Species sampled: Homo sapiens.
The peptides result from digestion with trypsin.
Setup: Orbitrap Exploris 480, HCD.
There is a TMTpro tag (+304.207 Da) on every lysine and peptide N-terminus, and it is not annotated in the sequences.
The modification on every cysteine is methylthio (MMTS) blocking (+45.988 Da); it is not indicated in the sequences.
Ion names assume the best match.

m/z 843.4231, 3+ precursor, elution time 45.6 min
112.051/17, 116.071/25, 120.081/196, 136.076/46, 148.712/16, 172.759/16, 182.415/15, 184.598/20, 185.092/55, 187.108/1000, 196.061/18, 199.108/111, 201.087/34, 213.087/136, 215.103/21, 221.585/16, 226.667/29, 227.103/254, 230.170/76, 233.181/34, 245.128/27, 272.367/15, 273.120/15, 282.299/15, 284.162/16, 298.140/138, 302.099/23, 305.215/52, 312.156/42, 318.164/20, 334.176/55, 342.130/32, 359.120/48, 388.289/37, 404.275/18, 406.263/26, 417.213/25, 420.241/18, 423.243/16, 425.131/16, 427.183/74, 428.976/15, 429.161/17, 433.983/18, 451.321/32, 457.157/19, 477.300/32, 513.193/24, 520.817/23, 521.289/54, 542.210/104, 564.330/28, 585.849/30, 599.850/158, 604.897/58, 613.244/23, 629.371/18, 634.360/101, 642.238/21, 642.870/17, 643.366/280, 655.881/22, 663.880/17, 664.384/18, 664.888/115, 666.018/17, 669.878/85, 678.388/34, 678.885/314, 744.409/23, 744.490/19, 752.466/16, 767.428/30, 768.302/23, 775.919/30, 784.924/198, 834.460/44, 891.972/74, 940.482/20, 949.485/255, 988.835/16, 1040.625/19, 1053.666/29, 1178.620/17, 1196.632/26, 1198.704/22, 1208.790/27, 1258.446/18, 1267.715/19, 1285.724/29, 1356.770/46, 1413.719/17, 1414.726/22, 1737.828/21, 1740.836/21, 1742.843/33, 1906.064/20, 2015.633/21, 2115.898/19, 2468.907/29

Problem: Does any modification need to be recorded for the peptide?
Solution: Negative.

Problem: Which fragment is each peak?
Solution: immonium F 120.081; int PD-CO 185.092; y2 187.108; int PE-CO 199.108; int EA 201.087; int PD 213.087; int DV 215.103; int PE 227.103; int FP 245.128; int PEA 298.140; intact tag 305.215; int PDV 312.156; y3 334.176; int DPE 342.130; b1 406.263; int PDVD 427.183; int DDPE 457.157; b3 2+ 477.300; b4 2+ 520.817; b2 521.289; int PDVDD 542.210; b5 2+ 564.330; b6 2+ 599.850; b7-H2O 2+ 634.360; b7 2+ 643.366; b8-H2O 2+ 669.878; b8 2+ 678.885; b10-H2O 2+ 775.919; b10 2+ 784.924; b11 2+ 834.460; b12 2+ 891.972; b13-H2O 2+ 940.482; b13 2+ 949.485; b4 1040.625; b6 1198.704; b7-H2O 1267.715; b7 1285.724; b8 1356.770

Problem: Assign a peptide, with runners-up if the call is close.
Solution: TDKSSASAPDVDDPEAFPA
Assignment confidence: firm, 99%